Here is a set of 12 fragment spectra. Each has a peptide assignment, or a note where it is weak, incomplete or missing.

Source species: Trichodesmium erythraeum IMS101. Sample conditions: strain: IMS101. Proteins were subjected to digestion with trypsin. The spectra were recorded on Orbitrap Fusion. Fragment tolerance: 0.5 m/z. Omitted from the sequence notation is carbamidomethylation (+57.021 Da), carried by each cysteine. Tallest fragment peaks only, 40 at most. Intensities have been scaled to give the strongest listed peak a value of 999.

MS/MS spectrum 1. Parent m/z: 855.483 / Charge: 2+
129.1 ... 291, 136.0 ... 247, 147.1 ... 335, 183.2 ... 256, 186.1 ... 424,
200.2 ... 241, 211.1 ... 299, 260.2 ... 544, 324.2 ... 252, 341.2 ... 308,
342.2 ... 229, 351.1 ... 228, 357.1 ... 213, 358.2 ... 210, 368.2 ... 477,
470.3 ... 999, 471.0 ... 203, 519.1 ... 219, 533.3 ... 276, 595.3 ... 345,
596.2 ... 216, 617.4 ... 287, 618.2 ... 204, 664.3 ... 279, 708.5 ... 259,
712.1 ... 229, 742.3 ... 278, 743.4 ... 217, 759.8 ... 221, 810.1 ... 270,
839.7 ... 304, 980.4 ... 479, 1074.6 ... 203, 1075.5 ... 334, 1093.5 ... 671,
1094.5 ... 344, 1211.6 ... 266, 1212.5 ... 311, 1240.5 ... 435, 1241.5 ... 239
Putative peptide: GQISIHTENIFPIIK
Match probability: 0.99
Close rivals: nothing close
Bond coverage: 8 of 14 | From protein: ATP-binding region, ATPase-like (Tery_4127, Q10X89) | Order not fixed by the main ion series: G1-Q2, I3-I5, T7-N9, P12-I13
Peak annotations:
y1+: 147.1
y2+: 260.2
y4+: 470.3
y5+: 617.4
y9+: 1074.6
y10+: 1211.6
b2+: 186.1
b9+: 980.4
b10+: 1093.5
b11+: 1240.5
y1-H2O+: 129.1
b4-H2O+: 368.2
b10-H2O+: 1075.5
b10+ iso1: 1094.5
b11+ iso1: 1241.5

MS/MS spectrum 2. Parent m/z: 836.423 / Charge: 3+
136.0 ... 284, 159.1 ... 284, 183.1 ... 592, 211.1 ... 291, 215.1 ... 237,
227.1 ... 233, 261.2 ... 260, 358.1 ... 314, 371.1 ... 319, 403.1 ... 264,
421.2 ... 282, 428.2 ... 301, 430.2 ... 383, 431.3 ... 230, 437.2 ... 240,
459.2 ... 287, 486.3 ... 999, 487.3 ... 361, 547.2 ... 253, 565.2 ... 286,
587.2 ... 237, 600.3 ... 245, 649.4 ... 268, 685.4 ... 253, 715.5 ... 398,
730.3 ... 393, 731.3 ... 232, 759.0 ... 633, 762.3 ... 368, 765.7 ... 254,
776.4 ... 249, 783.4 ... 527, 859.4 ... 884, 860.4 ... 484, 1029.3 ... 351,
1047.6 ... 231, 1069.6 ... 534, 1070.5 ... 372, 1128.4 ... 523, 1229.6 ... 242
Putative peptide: EYQGSPICGIEGFPLPLYPELK
Match probability: 0.90
Close rivals: nothing close
Bond coverage: 7 of 21 | From protein: Glycosyl transferase, group 1 (Tery_0399, Q119F9) | Order not fixed by the main ion series: E1-Q3, G4-S5, P6-F13, P14-L15, P19-K22
Peak annotations:
y4+: 486.3
y5+: 649.4
y6+: 762.3
y7+: 859.4
y7++: 430.2
y9+: 1069.6
b3+: 421.2
b3++: 211.1
b5+: 565.2
b3-H2O+: 403.1
b5-H2O+: 547.2
immonium Y: 136.0
y4+ iso1: 487.3
y7+ iso1: 860.4
y9+ iso1: 1070.5

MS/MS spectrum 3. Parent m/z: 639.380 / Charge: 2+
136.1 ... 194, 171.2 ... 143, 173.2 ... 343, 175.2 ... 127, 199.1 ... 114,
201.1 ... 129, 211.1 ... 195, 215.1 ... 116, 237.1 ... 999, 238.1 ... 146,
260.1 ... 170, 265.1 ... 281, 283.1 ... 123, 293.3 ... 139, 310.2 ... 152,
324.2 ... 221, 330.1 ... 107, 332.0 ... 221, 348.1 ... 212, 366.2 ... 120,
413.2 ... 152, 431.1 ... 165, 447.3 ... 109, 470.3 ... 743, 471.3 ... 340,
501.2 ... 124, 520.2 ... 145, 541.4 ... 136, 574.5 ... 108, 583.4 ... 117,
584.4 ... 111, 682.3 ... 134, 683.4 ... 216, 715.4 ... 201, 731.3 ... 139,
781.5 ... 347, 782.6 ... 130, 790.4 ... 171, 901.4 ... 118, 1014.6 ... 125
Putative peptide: TYTMVVLPLLK
Match probability: 0.99
Close rivals: nothing close
Bond coverage: 7 of 10 | From protein: Adenylate/guanylate cyclase (Tery_0647, Q118I7) | Order not fixed by the main ion series: T1-Y2, P8-L9, L10-K11
Peak annotations:
y2+: 260.1
y4+: 470.3
y5+: 583.4
y6+: 682.3
y7+: 781.5
b2+: 265.1
b3+: 366.2
b3-H2O+: 348.1
b7-H2O+: 790.4
a2+: 237.1
immonium Y: 136.1
y7+ iso1: 782.6

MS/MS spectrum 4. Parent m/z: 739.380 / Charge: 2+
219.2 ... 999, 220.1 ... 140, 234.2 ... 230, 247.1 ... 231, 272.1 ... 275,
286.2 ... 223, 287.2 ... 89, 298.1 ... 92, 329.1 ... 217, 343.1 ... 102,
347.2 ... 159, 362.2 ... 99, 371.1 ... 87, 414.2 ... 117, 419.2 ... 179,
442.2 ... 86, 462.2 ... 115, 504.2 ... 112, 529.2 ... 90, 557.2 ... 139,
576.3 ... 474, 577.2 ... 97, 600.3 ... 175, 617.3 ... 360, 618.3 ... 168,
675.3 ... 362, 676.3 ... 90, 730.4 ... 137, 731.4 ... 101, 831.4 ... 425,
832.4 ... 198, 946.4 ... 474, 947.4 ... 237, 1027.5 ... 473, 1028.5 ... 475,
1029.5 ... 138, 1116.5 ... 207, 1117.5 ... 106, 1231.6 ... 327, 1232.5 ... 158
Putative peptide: FVDGIDGVVNDISK
Match probability: 0.99
Close rivals: nothing close
Bond coverage: 10 of 13 | From protein: Lipase, class 3 (Tery_1685, Q114W8) | Order not fixed by the main ion series: F1-V2, G7-V8, S13-K14
Peak annotations:
y2+: 234.2
y3+: 347.2
y4+: 462.2
y5+: 576.3
y6+: 675.3
y8+: 831.4
y9+: 946.4
y11+: 1116.5
y12+: 1231.6
b2+: 247.1
b3+: 362.2
b4+: 419.2
y3-H2O+: 329.1
a2+: 219.2
a5+: 504.2
parent-H2O++: 730.4
y5+ iso1: 577.2
y6+ iso1: 676.3
y8+ iso1: 832.4
y9+ iso1: 947.4
y11+ iso1: 1117.5
y12+ iso1: 1232.5

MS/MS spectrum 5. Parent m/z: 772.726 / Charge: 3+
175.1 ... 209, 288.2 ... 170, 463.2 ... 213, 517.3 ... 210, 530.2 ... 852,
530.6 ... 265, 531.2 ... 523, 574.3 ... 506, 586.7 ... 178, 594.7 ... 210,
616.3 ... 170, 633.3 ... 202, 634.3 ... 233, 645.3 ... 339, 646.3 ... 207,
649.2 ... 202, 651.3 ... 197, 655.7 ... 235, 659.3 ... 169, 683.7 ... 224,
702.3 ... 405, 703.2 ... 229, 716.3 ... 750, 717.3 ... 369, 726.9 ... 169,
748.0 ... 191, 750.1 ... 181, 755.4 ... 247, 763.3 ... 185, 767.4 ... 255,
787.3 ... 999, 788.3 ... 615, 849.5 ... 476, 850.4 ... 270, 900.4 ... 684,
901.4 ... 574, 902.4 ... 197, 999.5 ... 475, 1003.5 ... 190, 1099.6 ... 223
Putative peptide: QLKFEIDGEQIFM[+15.9949]QVSPYK
Match probability: 0.90
Close rivals: nothing close
Bond coverage: 4 of 18 | From protein: Circadian input-output histidine kinase CikA (Tery_3412, Q10Z12) | Order not fixed by the main ion series: Q1-F4, E5-E9, F12-K19
Peak annotations:
y15++: 900.4
b4+: 517.3
b9++: 530.6
b10++: 594.7
b11++: 651.3

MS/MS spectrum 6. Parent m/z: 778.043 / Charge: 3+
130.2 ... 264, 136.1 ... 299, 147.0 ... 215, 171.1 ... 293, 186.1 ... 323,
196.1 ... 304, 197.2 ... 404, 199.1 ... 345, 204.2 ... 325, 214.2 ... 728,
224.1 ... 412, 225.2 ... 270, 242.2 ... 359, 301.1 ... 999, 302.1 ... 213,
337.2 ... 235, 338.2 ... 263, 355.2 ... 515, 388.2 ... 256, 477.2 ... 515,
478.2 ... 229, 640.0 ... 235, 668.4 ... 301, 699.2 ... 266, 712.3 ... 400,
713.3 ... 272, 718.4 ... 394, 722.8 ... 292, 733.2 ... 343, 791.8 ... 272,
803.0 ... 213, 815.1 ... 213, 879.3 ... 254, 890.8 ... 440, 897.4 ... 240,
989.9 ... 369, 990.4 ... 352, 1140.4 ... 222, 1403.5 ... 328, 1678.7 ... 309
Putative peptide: QLLPTYDVFDEDRYFEPGK
Match probability: 0.90
Close rivals: nothing close
Bond coverage: 7 of 18 | From protein: Glutamine-dependent NAD(+) synthetase (nadE, Q113T9) | Order not fixed by the main ion series: Q1-L2, P4-T5, Y6-D10, E11-E16
Peak annotations:
y1+: 147.0
y2+: 204.2
y3+: 301.1
y9+: 1140.4
y14++: 890.8
y16++: 989.9
b2+: 242.2
b3+: 355.2
y1-NH3+: 130.2
y2-H2O+: 186.1
y7-NH3+: 879.3
b2-H2O+: 224.1
b3-H2O+: 337.2
b3-NH3+: 338.2
b6-NH3+: 699.2
a2+: 214.2
immonium Y: 136.1

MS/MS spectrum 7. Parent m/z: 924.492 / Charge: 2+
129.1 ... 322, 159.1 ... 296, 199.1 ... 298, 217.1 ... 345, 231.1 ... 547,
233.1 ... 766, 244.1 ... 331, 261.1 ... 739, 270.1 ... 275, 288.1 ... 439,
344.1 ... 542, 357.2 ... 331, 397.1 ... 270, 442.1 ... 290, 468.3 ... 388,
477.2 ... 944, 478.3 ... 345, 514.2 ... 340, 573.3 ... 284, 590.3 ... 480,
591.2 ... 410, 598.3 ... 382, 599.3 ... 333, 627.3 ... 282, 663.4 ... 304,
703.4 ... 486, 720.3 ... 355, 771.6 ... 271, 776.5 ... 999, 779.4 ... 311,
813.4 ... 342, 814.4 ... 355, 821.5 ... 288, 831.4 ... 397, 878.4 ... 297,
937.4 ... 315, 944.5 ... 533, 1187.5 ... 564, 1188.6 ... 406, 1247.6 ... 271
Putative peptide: LFSEALNELQLLSENK
Match probability: 0.90
Close rivals: nothing close
Bond coverage: 5 of 15 | From protein: Acyl-[acyl-carrier-protein]--UDP-N-acetylglucosamine O-acyltransferase (lpxA, Q10ZA1) | Order not fixed by the main ion series: L1-L6, N7-E8, L12-K16
Peak annotations:
y5+: 590.3
y6+: 703.4
y7+: 831.4
y8+: 944.5
y10+: 1187.5
y1-H2O+: 129.1
y5-NH3+: 573.3
a2+: 233.1
y2+ or b2+: 261.1
y4+ or b4+: 477.2
y10+ iso1: 1188.6

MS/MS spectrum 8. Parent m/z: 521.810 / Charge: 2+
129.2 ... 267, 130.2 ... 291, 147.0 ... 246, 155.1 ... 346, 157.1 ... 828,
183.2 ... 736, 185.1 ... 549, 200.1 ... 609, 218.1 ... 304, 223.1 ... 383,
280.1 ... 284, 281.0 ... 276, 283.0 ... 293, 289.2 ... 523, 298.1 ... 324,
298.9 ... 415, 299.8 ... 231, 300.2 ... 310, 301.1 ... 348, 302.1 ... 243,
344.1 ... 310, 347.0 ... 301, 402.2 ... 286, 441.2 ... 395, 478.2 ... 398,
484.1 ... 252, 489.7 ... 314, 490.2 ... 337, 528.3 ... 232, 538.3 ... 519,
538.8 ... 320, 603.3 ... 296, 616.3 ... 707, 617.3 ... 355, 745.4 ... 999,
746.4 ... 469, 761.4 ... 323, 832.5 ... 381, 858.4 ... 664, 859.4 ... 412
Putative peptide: SPLETLLAAK
Match probability: 0.99
Close rivals: nothing close
Bond coverage: 9 of 9 | From protein: Peptidase C14, caspase catalytic subunit p20 (Tery_2624, Q111K5) | Order not fixed by the main ion series: none
Peak annotations:
y1+: 147.0
y2+: 218.1
y3+: 289.2
y4+: 402.2
y6+: 616.3
y7+: 745.4
y8+: 858.4
y9++: 478.2
b2+: 185.1
b3+: 298.1
b5+: 528.3
y1-H2O+: 129.2
y2-H2O+: 200.1
b3-H2O+: 280.1
a2+: 157.1
y6+ iso1: 617.3
y7+ iso1: 746.4
y8+ iso1: 859.4

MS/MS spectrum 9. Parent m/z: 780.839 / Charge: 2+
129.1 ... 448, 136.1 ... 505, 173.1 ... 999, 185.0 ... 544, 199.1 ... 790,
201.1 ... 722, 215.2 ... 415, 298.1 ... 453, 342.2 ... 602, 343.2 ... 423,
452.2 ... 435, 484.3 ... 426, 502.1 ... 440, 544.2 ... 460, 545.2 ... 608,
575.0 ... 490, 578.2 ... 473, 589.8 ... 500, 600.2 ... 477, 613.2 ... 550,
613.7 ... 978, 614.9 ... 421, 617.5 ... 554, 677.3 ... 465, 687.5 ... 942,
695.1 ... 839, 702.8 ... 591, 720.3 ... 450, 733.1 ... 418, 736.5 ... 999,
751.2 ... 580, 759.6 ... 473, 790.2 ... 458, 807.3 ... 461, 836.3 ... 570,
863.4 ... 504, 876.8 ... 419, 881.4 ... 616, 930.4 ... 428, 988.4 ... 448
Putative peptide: SLDDVMYQM[+15.9949]WEK
Match probability: 0.30
Close rivals: SLDDVM[+15.9949]YQMWEK (0.25)
These differ only in where the modification sits.
Peak annotations, taking the likeliest candidate:
b2+: 201.1
y1-H2O+: 129.1
b3-H2O+: 298.1
a2+: 173.1
immonium Y: 136.1

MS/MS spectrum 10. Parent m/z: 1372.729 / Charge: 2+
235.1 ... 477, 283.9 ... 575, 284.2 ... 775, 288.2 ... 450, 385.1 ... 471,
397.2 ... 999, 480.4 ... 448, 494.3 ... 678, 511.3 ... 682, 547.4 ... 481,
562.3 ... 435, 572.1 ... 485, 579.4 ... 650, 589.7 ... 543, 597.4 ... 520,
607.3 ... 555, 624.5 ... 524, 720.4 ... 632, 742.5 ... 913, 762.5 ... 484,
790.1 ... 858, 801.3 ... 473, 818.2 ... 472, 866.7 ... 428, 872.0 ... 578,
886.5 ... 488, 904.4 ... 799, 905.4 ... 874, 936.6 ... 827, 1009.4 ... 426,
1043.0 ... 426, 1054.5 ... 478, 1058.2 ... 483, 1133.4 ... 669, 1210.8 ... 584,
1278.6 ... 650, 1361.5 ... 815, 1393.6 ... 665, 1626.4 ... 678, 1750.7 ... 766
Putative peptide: VIAILNIICSLSSLNNDINTCQIR
Match probability: 0.90
Close rivals: nothing close
Bond coverage: 7 of 23 | From protein: Uncharacterized protein (Tery_0837, Q117S4) | Order not fixed by the main ion series: V1-A3, L5-N6, I7-L11, S12-N15, N16-D17, I18-Q22, I23-R24
Peak annotations:
y2+: 288.2
y7+: 904.4
y9+: 1133.4
b3+: 284.2
b4+: 397.2
b6+: 624.5
b11+: 1210.8
b6-NH3+: 607.3
b7-NH3+: 720.4

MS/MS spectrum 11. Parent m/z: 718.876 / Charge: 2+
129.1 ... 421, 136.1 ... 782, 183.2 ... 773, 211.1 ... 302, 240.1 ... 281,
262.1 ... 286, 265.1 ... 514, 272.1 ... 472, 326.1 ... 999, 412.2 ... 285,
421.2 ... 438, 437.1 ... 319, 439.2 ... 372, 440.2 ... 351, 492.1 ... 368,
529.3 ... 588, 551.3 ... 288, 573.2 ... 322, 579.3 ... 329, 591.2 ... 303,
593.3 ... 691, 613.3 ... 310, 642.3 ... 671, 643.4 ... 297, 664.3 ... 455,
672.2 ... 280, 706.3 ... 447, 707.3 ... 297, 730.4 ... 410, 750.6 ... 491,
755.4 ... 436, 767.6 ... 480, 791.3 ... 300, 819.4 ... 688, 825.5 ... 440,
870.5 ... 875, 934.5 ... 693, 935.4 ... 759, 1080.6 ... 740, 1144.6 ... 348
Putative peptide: YEPLDLLTAM[+15.9949]VR
Match probability: 0.99
Close rivals: nothing close
Bond coverage: 7 of 11 | From protein: Glycogen synthase (glgA, Q113E3) | Order not fixed by the main ion series: Y1-E2, P3-L4, M10-R12
Peak annotations:
y3+: 421.2
y4+: 492.1
y5+: 593.3
y6+: 706.3
y7+: 819.4
y8+: 934.5
y10+: 1144.6
a2+: 265.1

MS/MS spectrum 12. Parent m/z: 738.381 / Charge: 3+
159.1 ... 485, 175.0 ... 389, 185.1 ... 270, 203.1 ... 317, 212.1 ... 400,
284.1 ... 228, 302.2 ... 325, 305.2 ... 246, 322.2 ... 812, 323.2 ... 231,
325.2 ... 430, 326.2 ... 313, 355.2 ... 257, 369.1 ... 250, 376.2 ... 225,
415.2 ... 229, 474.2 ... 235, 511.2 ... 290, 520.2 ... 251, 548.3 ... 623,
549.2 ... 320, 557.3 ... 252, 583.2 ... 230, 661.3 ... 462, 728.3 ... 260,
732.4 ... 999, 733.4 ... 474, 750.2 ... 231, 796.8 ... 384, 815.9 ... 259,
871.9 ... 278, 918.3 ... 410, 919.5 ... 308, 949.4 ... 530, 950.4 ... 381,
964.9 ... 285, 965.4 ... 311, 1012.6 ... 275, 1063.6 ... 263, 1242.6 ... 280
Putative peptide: MAVLSSGEPVPNLWAIGDATGK
Match probability: 0.99
Close rivals: nothing close
Bond coverage: 10 of 21 | From protein: Dihydrolipoyl dehydrogenase (Tery_3171, Q10ZM5) | Order not fixed by the main ion series: M1-A2, S5-V10, P11-L13, G17-D18, T20-K22
Peak annotations:
y3+: 305.2
y4+: 376.2
y6+: 548.3
y7+: 661.3
y8+: 732.4
y9+: 918.3
y12+: 1242.6
b2+: 203.1
b3+: 302.2
b4+: 415.2
b2-H2O+: 185.1
b3-H2O+: 284.1
a2+: 175.0
y5-NH3+ or a5+: 474.2
immonium W: 159.1
y8+ iso1: 733.4